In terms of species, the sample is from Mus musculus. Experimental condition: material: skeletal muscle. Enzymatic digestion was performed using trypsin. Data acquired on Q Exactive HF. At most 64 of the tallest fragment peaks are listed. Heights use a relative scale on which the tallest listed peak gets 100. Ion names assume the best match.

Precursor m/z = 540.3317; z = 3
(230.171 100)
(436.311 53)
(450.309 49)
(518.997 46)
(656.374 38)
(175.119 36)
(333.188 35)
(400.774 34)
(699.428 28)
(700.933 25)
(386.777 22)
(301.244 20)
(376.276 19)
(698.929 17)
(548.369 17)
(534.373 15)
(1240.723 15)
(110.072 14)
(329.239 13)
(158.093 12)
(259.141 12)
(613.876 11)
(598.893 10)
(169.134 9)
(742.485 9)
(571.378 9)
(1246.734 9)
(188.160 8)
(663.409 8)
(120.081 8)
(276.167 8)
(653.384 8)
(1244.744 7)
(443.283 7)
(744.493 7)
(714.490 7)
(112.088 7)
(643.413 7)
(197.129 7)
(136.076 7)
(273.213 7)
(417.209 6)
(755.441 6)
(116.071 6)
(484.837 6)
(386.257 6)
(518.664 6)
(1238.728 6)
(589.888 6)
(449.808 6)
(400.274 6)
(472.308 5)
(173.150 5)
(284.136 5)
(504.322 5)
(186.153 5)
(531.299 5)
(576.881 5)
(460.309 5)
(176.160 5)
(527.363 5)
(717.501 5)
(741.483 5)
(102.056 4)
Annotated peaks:
175.119 y1 +R
276.167 y2 +T
329.239 b1 +[+229.1629]-V
443.283 b2 +N
400.774 b3++ +K[+229.1629]
450.309 b4++ +V
548.369 b6++ +PV
598.893 b7++ +T
158.093 y1-NH3
259.141 y2-NH3
656.374 y6-CH4SO
755.441 y7-CH4SO
589.888 b7-H2O++
663.409 b8-H2O++
301.244 a1
518.997 precursor-CH4SO+++
571.378 int NK[+229.1629]V
112.088 imm R-NH3
230.171 tag ion
Candidate sequences:
  [+229.1629]-VNK[+229.1629]VPVTM[+15.9949]TR: very high, 99%
Precursor mass error: +5.6 ppm
Intensity explained: 48%
Bonds covered: 8 of 9
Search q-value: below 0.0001